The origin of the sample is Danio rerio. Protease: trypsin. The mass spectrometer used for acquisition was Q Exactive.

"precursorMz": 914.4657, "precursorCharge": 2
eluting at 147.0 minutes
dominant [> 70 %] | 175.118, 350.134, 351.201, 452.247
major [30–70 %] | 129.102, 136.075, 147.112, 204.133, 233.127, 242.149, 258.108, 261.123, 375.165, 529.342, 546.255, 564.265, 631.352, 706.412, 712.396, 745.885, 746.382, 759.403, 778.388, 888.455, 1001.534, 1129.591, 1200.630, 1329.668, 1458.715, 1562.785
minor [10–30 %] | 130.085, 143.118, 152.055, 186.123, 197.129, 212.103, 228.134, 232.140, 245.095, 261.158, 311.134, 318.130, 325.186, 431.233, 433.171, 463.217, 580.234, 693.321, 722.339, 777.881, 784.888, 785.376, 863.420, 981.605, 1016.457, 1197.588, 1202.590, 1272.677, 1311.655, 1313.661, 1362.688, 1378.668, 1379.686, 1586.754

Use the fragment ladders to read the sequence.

The precursor's neutral mass is 1826.917 Da, given m/z 914.4657 and charge 2+.

y series, read from the C-terminus, beginning at water plus a proton (19.018):
y1 175.118: +156.100 = R
y2 232.140: +57.022 = G
y4 431.233: +199.093 = a gap that fits A + Q (order open)
y6 631.352: +200.119 = a gap that fits L/I + S, or T + V (order open)
y7 759.403: +128.051 = Q
y8 888.455: +129.052 = E
y9 1001.534: +113.079 = L/I
y10 1129.591: +128.057 = Q
y11 1200.630: +71.039 = A
y12 1329.668: +129.038 = E
y13 1458.715: +129.047 = E
y14 1586.754: +128.039 = Q
Remaining mass between the last y ion and MH+: 241.17 = a gap that fits K + L/I (order open)

These steps get as far as {241.17}QEEAQLEQ{200.119}{199.093}GR, leaving the gaps open. L is written for L/I.

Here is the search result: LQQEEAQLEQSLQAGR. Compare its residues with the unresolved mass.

The gap of 241.17 is LQ, calculated 241.143.
The gap of 200.119 is SL, calculated 200.116.
The gap of 199.093 is QA, calculated 199.096.
The peptide's calculated mass is 1826.912 Da.

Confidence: confident, 99%
Peak annotations:
y1: 175.118
y11: 1200.630
y8: 888.455
b2: 242.149
y9: 1001.534
y13: 1458.715
y10: 1129.591
y7: 759.403
y12: 1329.668
y6: 631.352
y2: 232.140
y14: 1586.754
y4: 431.233
y12-H2O: 1311.655
y14-H2O^2: 784.888
b12-H2O: 1379.686
y14-NH3^2: 785.376